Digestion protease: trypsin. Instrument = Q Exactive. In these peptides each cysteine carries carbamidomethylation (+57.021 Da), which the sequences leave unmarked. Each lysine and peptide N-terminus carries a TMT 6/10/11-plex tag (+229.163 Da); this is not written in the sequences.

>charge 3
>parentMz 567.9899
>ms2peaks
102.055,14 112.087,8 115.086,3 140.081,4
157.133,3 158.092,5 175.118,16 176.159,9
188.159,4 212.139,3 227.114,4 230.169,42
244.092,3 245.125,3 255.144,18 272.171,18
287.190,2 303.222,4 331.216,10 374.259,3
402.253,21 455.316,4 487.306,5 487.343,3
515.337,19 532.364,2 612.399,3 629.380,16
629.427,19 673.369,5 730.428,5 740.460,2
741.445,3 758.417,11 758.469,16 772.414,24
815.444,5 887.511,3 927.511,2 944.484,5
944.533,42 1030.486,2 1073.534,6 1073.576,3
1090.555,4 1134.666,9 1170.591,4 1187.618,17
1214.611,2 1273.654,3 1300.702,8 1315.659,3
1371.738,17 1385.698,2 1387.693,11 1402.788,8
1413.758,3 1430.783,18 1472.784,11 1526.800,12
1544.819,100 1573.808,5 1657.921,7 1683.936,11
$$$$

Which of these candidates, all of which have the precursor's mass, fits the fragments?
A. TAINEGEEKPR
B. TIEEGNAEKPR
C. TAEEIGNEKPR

Final answer: A, TAINEGEEKPR. Matches (b and y ions) = 19 for A, 9 for B and 11 for C.

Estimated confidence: high, 99%
Peak annotations:
175.118 y1
272.171 y2
629.427 y3
758.469 y4
887.511 y5
944.533 y6
1073.576 y7
1187.618 y8
1300.702 y9
1371.738 y10
331.216 b1
402.253 b2
515.337 b3
629.380 b4
758.417 b5
815.444 b6
944.484 b7
1073.534 b8
1430.783 b9
158.092 y1-17
255.144 y2-17
612.399 y3-17
740.460 y4-18
741.445 y4-17
927.511 y6-17
1170.591 y8-17
1413.758 b9-17
303.222 a1
374.259 a2
487.343 a3
730.428 a5
1402.788 a9
244.092 int. NE
455.316 int. KP
487.306 int. EK
673.369 int. GEEK
102.055 imm. E
112.087 imm. R-17
230.169 whole tag